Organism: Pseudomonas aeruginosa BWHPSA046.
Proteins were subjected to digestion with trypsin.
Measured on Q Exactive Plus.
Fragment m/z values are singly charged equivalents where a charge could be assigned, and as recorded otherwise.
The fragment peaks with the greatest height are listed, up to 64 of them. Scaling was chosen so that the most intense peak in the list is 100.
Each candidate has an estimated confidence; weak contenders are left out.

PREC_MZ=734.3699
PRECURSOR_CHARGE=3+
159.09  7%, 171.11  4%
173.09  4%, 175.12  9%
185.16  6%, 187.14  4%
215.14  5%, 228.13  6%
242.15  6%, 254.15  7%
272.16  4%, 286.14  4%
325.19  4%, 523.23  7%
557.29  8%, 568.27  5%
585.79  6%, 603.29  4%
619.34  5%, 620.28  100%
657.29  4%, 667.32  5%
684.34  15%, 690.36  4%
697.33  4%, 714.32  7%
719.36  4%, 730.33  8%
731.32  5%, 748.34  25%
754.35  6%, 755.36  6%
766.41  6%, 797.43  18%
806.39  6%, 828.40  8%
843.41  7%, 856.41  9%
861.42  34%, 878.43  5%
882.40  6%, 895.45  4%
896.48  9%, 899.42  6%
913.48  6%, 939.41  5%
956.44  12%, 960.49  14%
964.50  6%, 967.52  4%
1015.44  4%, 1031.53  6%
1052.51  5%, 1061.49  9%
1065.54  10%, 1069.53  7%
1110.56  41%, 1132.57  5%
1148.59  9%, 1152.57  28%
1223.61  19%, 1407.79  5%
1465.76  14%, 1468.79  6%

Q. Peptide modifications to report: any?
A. Yes, record carbamylation on K8 and oxidation on M21.

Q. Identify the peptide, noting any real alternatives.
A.
- DGIDNAAK(+43.01)AGITAVIQPGGSM(+15.99)R, 0.85

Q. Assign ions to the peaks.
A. 175.12 -> y1+, 523.23 -> y5+, 620.28 -> y6+, 748.34 -> y7+, 861.42 -> y8+, 960.49 -> y9+, 1031.53 -> y10+, 1132.57 -> y11+, 286.14 -> b3+, 657.29 -> b7+, 828.40 -> b8+, 899.42 -> b9+, 956.44 -> b10+, 1069.53 -> b11+, 585.79 -> b12++, 684.34 -> y7-CH4SO+, 730.33 -> y7-H2O+, 731.32 -> y7-NH3+, 797.43 -> y8-CH4SO+, 843.41 -> y8-H2O+, 882.40 -> b9-NH3+, 939.41 -> b10-NH3+, 1052.51 -> b11-NH3+, 1152.57 -> b12-H2O+, 1223.61 -> b13-H2O+, 171.11 -> internal GI, 173.09 -> internal TA, 187.14 -> internal IT-CO, 215.14 -> internal IT, 242.15 -> internal IQ, 254.15 -> internal GIT-H2O, 272.16 -> internal GIT

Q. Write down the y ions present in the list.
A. y1, y5, y6, y7, y8, y9, y10 and y11.

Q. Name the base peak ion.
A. At m/z 620.28 the ion is y6+, which denotes the last 6 residues (PGGSMR), charge 1+.